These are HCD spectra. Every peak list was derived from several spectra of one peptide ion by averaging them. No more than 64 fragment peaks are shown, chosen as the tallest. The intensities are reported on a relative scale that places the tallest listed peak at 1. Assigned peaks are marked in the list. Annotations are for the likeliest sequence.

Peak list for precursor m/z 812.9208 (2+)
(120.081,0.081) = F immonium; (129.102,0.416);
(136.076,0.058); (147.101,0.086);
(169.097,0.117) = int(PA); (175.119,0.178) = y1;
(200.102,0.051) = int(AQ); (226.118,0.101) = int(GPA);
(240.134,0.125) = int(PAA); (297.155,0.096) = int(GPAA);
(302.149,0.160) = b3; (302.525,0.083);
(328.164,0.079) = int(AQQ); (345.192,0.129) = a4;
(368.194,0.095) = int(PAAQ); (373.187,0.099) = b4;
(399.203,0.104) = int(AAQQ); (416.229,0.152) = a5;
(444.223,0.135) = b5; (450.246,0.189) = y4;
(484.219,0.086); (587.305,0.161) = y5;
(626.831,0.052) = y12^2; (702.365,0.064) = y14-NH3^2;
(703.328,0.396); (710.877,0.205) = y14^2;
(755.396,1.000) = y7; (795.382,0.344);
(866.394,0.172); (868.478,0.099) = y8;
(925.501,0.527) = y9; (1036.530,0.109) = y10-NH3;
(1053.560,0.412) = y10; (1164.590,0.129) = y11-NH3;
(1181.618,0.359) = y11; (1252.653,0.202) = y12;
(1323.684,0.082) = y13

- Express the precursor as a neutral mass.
  The neutral mass is 1623.827 Da, from (m/z − 1.00728) × 2.

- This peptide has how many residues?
  It has 16 residues.

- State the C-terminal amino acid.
  That is arginine (R).

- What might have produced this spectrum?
  FGPAAQQGLPAHGFAR
Probability: 99%
Other contenders: nothing close

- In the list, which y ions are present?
  y1, y4, y5, y7, y8, y9, y10, y11, y12, y13 and y14.

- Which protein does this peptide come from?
  Putative glucose-6-phosphate 1-epimerase (yeaD, P39173), residues 84 to 99.

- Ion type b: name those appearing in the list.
  b3, b4 and b5.

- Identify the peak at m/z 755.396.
  It is y7 at m/z 755.396: the last 7 residues (PAHGFAR), charge 1+.